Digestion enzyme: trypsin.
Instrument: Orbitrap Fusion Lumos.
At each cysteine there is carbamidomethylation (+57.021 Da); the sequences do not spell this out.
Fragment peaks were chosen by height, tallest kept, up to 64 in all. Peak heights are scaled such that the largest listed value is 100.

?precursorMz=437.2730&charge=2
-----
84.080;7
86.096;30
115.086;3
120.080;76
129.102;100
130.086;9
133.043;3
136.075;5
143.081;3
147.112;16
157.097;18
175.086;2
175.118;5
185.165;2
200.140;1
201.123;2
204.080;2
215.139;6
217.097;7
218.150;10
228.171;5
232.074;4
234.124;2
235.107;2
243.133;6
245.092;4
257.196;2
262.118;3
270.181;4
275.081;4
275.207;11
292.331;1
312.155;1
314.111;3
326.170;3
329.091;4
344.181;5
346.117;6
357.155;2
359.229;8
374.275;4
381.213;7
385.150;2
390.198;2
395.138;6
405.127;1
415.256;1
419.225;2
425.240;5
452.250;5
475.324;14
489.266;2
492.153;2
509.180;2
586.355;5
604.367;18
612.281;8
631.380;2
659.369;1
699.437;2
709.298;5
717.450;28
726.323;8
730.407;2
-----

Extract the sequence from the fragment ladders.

The precursor's neutral mass is 872.531 Da, given m/z 437.2730 and charge 2+.

y ladder, read from the C-terminal end, beginning with water plus a proton (19.018):
y1 147.112: +128.094 = K
y2 275.207: +128.095 = K
y3 374.275: +99.068 = V
y4 475.324: +101.049 = T
y5 604.367: +129.043 = E
y6 717.450: +113.083 = L/I
Whole peptide (MH+) minus the last y ion: 156.09 = a mass that would fit R, or G + V

b series (read from the N-terminus; start 1.007, a proton):
b? 157.097: +156.090 = a mass that would fit R, or G + V
b? 270.181: +113.084 = L/I

Combined: [gap 156.090]LETVKK. These steps give only the mass of each gap. L is written for L/I.

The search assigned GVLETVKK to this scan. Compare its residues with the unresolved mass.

156.090 Da is GV, whose residues add up to 156.090.
Calculated mass 872.533 Da; observed 872.531 Da.

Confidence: very strong
Annotated peaks: imm. K-17 84.080; imm. L/I 86.096; a2 129.102; y1-17 130.086; y1 147.112; b2 157.097; int TV 201.123; int LE-28 215.139; int VK 228.171; int LE 243.133; y2-18 257.196; b3 270.181; y2 275.207; int LET-18 326.170; int LET 344.181; y6^2+ 359.229; y3 374.275; b4-18 381.213; y4 475.324; y5-18 586.355; y5 604.367; y6-18 699.437; y6 717.450